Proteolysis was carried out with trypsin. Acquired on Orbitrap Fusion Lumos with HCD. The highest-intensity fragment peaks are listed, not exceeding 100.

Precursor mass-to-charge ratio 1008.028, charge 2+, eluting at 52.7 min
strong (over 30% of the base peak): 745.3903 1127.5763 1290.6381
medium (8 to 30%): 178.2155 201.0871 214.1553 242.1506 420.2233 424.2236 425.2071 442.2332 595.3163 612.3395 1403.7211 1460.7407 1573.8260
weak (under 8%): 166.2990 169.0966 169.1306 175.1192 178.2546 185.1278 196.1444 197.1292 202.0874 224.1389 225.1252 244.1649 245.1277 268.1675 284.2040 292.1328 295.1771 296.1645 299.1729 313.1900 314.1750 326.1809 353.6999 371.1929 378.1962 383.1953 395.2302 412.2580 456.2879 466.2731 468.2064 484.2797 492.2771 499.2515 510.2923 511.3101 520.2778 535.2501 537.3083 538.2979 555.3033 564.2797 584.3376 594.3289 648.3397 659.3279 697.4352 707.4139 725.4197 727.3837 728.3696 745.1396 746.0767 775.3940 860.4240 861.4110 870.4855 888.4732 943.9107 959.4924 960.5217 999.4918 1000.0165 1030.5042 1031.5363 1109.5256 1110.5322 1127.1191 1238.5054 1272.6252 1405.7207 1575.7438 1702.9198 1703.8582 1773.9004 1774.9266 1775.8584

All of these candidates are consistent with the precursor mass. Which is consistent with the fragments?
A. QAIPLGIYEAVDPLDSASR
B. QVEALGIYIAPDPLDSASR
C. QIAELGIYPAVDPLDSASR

C, that is, QIAELGIYPAVDPLDSASR.

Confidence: very high
Fragment annotation:
175.1192 y1
420.2233 y4
535.2501 y5
648.3397 y6
745.3903 y7
860.4240 y8
959.4924 y9
1030.5042 y10
1127.5763 y11
564.2797 y11++
1290.6381 y12
1403.7211 y13
1460.7407 y14
1573.8260 y15
1773.9004 y17
242.1506 b2
313.1900 b3
442.2332 b4
555.3033 b5
612.3395 b6
725.4197 b7
888.4732 b8
245.1277 y2-NH3
727.3837 y7-H2O
728.3696 y7-NH3
1110.5322 y11-NH3
1272.6252 y12-H2O
224.1389 b2-H2O
225.1252 b2-NH3
295.1771 b3-H2O
296.1645 b3-NH3
424.2236 b4-H2O
425.2071 b4-NH3
537.3083 b5-H2O
594.3289 b6-H2O
595.3163 b6-NH3
707.4139 b7-H2O
870.4855 b8-H2O
214.1553 a2
169.0966 int(PA)
185.1278 int(IA)
201.0871 int(AE)
268.1675 int(PAV)
314.1750 int(IAE)
371.1929 int(AELG)
383.1953 int(PAVD)